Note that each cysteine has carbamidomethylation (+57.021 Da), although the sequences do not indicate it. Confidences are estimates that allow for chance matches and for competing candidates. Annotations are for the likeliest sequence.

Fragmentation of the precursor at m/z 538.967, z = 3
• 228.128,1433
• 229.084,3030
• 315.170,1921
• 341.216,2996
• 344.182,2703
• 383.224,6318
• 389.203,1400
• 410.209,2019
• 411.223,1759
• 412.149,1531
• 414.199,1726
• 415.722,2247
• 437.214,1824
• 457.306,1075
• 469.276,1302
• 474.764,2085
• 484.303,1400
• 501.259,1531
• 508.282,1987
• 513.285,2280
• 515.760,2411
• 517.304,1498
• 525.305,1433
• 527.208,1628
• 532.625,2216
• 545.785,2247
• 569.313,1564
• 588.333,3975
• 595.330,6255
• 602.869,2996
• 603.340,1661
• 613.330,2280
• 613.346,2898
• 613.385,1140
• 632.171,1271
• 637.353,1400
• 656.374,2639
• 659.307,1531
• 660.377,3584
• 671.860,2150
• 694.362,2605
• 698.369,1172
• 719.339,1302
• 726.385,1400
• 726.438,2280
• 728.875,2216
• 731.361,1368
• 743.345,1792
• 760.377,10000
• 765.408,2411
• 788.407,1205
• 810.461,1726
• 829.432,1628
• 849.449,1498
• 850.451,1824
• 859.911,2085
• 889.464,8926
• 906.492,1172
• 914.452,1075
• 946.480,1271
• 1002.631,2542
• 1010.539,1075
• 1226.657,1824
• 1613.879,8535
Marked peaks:
y5: 517.30
y6 +A: 588.33
y8 +EA: 788.41
y9 +T: 889.46
y13^2: 637.35
b6: 613.35
b7 +I: 726.44
b6-H2O: 595.33
b8-NH3: 810.46
b10-NH3: 1010.54
b15-NH3^2: 726.39
int ITE: 344.18
Rank 1: RNAGLTITEAALEGAK (confidence 0.90)
Mods: none | Molecular formula: C68H119N21O24 | Calculated monoisotopic mass: 1613.8737 Da | Bonds covered: 6 of 15 | Protein: Hydrophobe/amphiphile efflux-1 (HAE1) family protein (SAMN05444388_104359, A0A1M5MZ37)

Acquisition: The analysed material came from Flavobacterium johnsoniae. Protein cleavage by trypsin. Spectrometer: timsTOF Pro.